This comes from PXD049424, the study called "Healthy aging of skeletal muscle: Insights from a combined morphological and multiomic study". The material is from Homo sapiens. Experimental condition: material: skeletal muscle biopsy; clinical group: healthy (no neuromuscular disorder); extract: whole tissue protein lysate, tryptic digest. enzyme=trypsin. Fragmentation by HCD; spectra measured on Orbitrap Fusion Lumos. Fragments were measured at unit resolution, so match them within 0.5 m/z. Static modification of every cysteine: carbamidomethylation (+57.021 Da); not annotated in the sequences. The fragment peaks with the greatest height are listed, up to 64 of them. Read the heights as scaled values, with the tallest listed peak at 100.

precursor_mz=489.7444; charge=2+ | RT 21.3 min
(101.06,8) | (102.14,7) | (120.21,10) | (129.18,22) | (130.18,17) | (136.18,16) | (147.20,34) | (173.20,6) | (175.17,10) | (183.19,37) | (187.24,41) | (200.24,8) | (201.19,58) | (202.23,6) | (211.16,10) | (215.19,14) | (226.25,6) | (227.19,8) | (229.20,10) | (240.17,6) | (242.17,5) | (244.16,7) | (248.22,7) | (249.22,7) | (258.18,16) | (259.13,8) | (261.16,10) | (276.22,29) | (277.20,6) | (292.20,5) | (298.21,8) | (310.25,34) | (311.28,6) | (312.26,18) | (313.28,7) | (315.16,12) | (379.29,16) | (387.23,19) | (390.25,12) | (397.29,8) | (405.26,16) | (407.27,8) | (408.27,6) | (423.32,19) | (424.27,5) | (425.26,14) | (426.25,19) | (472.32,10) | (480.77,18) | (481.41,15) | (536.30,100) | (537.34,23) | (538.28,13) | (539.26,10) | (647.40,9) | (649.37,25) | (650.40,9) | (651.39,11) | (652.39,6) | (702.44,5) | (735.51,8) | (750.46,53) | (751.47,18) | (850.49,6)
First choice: EVTIMEEK
Match confidence: 99%
Formula: C41H71N9O16S | Calculated monoisotopic mass: 977.4739 Da | Mass error: +0.3 ppm | Share of listed intensity explained: 49% | Bond coverage: 6 of 7 | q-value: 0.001 | Source protein: Titin (TTN, Q8WZ42) | Protein positions: 10646-10653 | Protein's organism: Homo sapiens | Measured neutral mass: 977.474 Da | Order not shown by the fragments: E1-V2
Labelled peaks:
mz,ion
536.30,y4
201.19,a2
750.46,y6
147.20,y1
276.22,y2
649.37,y5
537.34,y4+i
129.18,y1-H2O
387.23,y3-H2O
312.26,b3-H2O
480.77,p-H2O²⁺
751.47,y6+i
405.26,y3
258.18,y2-H2O
425.26,b4-H2O or y7²⁺
211.16,b2-H2O
229.20,b2
650.40,y5+i